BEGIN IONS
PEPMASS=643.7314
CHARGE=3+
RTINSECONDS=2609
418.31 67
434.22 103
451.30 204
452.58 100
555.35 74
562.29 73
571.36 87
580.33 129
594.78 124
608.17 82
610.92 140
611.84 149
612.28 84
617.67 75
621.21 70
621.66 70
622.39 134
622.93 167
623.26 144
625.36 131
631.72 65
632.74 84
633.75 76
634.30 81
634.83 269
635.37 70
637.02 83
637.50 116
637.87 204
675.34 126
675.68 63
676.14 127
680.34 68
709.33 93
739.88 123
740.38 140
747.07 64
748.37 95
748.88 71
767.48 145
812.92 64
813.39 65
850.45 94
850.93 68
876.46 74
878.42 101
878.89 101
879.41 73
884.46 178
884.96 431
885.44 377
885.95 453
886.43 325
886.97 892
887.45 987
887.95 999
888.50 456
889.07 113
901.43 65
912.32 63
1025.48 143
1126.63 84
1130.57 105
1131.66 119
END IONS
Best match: (tmtpro)-EQLLK(tmtpro)EEK(tmtpro)
Probability correct: 90%
Other contenders: none close
Monoisotopic mass: 1928.1764 Da
Precursor mass error: -2.1 ppm
Share of listed intensity explained: 11%
Cleavages seen: 5 of 7
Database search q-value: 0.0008
Protein match: Synaptonemal complex central element protein 1 (SYCE1, Q8N0S2)
Organism: Homo sapiens
Neutral mass: 1928.172 Da
Order taken from the database: Q2-L4
Identified fragments:
ion	m/z
y_1	451.30
y_2	580.33
y_3	709.33
y_4++	571.36
y_7++	748.37
b_1	434.22
b_5++	610.92
b_3 or b_6++	675.34
p-H2O+++	637.87

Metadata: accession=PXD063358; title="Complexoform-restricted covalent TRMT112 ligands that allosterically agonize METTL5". The sample was obtained from Homo sapiens. Conditions of this sample: strain: Ramos; material: cells; extract: streptavidin enrichment of probe-labelled proteins (protein-directed ABPP); method: TMT multiplex, MS3, Orbitrap; multiplexed conditions: DMSO or competitors FWG-1A, FWG-1B, FWG-2A, FWG-2B (50 µM, 3 h) followed by alkyne probes FWG-3A, FWG-3B, FWG-4A, FWG-4B (10 µM, 1 h); fraction: 07. Cleavage enzyme: trypsin. Spectra were acquired by CID fragmentation. Low-resolution MS/MS; allow 0.5 m/z on fragment masses.